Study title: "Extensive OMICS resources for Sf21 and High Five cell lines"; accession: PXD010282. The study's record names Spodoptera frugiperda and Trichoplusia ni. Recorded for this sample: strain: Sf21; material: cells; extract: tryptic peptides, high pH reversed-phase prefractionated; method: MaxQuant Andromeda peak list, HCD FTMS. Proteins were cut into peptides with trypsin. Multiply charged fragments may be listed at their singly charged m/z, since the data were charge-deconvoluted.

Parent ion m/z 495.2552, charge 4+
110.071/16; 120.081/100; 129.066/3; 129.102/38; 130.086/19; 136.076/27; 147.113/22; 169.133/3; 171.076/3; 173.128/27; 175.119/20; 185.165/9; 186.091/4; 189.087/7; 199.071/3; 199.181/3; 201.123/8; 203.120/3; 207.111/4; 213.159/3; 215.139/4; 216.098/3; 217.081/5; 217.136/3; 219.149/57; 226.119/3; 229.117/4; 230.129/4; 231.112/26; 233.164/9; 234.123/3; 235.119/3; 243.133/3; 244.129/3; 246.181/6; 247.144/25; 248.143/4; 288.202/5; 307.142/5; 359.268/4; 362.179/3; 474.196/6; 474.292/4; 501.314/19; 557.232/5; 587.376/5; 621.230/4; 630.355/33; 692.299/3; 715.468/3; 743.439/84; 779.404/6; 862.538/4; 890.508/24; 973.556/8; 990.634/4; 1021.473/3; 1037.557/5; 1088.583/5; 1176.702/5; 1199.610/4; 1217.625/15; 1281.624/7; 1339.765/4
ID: QFSEM(+15.99)YADKFKIDLVK
Reliability: 95%
Calculated mass: 1976.9918 Da | Error: -0.0 ppm | Intensity explained: 33% | Measured neutral mass: 1976.992 Da
Annotated peaks:
110.071/16 <unknown>; 120.081/100 <Imm-F>; 129.066/3 <unknown>; 129.102/38 <y1-H2O+>; 130.086/19 <y1-NH3+>; 136.076/27 <Imm-Y>; 147.113/22 <y1+>; 169.133/3 <unknown>; 171.076/3 <unknown>; 173.128/27 <unknown>; 175.119/20 <unknown>; 185.165/9 <unknown>; 186.091/4 <unknown>; 189.087/7 <unknown>; 199.071/3 <unknown>; 199.181/3 <unknown>; 201.123/8 <unknown>; 203.120/3 <unknown>; 207.111/4 <unknown>; 213.159/3 <unknown>; 215.139/4 <unknown>; 216.098/3 <unknown>; 217.081/5 <unknown>; 217.136/3 <unknown>; 219.149/57 <unknown>; 226.119/3 <unknown>; 229.117/4 <unknown>; 230.129/4 <unknown>; 231.112/26 <unknown>; 233.164/9 <unknown>; 234.123/3 <unknown>; 235.119/3 <unknown>; 243.133/3 <unknown>; 244.129/3 <unknown>; 246.181/6 <y2+>; 247.144/25 <unknown>; 248.143/4 <unknown>; 288.202/5 <unknown>; 307.142/5 <unknown>; 359.268/4 <y3+>; 362.179/3 <unknown>; 474.196/6 <b4-H2O+>; 474.292/4 <y4+>; 501.314/19 <unknown>; 557.232/5 <unknown>; 587.376/5 <y5+>; 621.230/4 <b5-H2O+>; 630.355/33 <unknown>; 692.299/3 <unknown>; 715.468/3 <y6+>; 743.439/84 <unknown>; 779.404/6 <unknown>; 862.538/4 <y7+>; 890.508/24 <unknown>; 973.556/8 <unknown>; 990.634/4 <y8+>; 1021.473/3 <unknown>; 1037.557/5 <unknown>; 1088.583/5 <unknown>; 1176.702/5 <y10+>; 1199.610/4 <unknown>; 1217.625/15 <unknown>; 1281.624/7 <unknown>; 1339.765/4 <y11+>